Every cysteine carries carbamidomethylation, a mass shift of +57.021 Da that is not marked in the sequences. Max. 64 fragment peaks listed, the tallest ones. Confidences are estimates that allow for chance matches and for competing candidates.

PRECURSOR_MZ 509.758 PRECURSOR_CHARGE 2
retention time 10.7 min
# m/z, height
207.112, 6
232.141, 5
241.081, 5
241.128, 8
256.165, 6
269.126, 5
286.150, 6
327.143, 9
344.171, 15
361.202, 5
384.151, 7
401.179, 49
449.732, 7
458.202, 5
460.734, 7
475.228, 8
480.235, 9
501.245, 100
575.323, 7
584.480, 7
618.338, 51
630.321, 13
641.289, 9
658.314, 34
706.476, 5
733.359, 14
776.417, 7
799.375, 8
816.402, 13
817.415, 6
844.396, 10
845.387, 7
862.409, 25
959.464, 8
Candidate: REDGK[Lactyl]WR
Probability: 90%
Other possibilities: none found
Formula: C43H67N15O14 | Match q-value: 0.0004 | Source protein: RNA-binding protein 27 (RBM27, Q9P2N5) | Position in protein: 138-144 | Residues whose order the peaks leave open: none
Interpreted peaks:
501.245  parent-NH3^2+
618.338  y4
401.179  b3
658.314  b5
862.409  y6
344.171  y2-NH3
733.359  y5
816.402  a6
630.321  a5
844.396  b6
641.289  b5-NH3
384.151  b3-NH3
845.387  y6-NH3
286.150  b2
361.202  y2
269.126  b2-NH3
458.202  b4

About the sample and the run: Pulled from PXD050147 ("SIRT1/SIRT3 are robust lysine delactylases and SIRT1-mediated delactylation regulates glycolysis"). Source species: Homo sapiens. Sample conditions: strain: HepG2; material: cells; health: hepatoblastoma; genotype: SIRT1 knockout; extract: lysine lactylation peptide enrichment (pan anti-Kla). The digestion used trypsin. Instrument: Q Exactive HF; fragmentation: HCD.